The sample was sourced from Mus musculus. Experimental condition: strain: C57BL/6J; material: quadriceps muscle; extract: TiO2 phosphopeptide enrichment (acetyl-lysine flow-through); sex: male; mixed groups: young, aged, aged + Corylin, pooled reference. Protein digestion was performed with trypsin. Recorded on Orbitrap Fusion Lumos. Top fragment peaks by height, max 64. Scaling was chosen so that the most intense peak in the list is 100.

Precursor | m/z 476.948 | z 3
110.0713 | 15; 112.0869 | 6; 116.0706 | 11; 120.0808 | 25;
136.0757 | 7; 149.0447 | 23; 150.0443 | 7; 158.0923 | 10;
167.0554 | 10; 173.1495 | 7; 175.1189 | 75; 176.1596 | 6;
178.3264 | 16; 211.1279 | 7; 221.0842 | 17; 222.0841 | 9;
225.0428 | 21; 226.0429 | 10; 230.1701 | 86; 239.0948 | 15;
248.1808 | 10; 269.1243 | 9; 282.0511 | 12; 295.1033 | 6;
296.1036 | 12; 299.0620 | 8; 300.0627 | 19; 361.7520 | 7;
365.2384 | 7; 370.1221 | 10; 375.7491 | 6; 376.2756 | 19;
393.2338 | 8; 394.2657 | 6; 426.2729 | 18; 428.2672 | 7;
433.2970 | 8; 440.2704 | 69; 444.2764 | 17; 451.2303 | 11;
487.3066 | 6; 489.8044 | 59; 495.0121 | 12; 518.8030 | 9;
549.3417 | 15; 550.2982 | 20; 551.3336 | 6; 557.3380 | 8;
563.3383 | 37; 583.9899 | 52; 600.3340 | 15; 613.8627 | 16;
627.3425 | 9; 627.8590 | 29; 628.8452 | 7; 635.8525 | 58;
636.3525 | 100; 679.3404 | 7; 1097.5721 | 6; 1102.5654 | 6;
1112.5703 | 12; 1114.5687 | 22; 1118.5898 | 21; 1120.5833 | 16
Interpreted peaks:
m/z 112.0869: Imm-R-NH3
m/z 120.0808: Imm-F
m/z 136.0757: Imm-Y
m/z 158.0923: y1-NH3
m/z 175.1189: y1
m/z 230.1701: tag ion
m/z 365.2384: a1
m/z 375.7491: b2++
m/z 393.2338: b1
m/z 440.2704: b3++
m/z 451.2303: y3
m/z 489.8044: b4++
m/z 518.8030: y6++
m/z 550.2982: y4
m/z 563.3383: b5++
m/z 627.8590: b6++
m/z 679.3404: y5
Likeliest peptide: [TMT6plex]-YK[TMT6plex]EVFER (high)
Molecular formula: C61[13C]8H107N13[15N]2O17
Calculated mass: 1427.8178 Da
Intensity explained: 39%
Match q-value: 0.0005
Order not shown by the fragments: none